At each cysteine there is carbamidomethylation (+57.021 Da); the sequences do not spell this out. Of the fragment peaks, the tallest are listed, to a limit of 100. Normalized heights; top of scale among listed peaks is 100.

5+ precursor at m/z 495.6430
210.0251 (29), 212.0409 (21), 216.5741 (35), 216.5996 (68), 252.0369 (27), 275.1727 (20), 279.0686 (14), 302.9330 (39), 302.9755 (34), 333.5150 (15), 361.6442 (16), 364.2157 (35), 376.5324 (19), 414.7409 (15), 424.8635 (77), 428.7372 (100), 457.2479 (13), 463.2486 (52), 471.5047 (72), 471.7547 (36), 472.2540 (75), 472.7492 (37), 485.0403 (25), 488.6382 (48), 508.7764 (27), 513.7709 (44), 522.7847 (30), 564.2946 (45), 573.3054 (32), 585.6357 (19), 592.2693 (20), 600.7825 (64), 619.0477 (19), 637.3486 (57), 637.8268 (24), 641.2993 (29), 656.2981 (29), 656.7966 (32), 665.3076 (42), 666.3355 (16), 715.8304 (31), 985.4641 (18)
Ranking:
#1 RRSEVVESTTESQDKENSHQK 90%
Mods: none
Elemental formula: C98H164N34O41
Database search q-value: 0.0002
Source protein: Telomere-associated protein RIF1 (RIF1, Q5UIP0)
Organism: Homo sapiens
Precursor neutral mass: 2473.179 Da
Residues the ladder does not order: R1-V6, S12-Q13, D14-H19, Q20-K21
Peak assignments: 275.1727 -> y(2), 364.2157 -> b(6)^2+, 428.7372 -> b(7)^2+, 463.2486 -> b(8)-18^2+, 472.2540 -> b(8)^2+, 513.7709 -> b(9)-18^2+, 522.7847 -> b(9)^2+, 564.2946 -> b(10)-18^2+, 573.3054 -> b(10)^2+, 592.2693 -> y(10)-17^2+, 600.7825 -> y(10)^2+, 637.8268 -> b(11)^2+, 656.2981 -> y(11)-18^2+, 656.7966 -> y(11)-17^2+, 665.3076 -> y(11)^2+, 715.8304 -> y(12)^2+, 985.4641 -> y(8)

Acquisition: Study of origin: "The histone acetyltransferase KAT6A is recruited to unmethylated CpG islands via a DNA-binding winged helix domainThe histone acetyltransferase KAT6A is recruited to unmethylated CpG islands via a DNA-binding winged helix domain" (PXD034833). The material is from Homo sapiens. Conditions of this sample: strain: HEK293; material: cells; extract: FLAG immunoprecipitation. The proteins were cleaved with trypsin. Instrument: Q Exactive HF (fragmentation by HCD).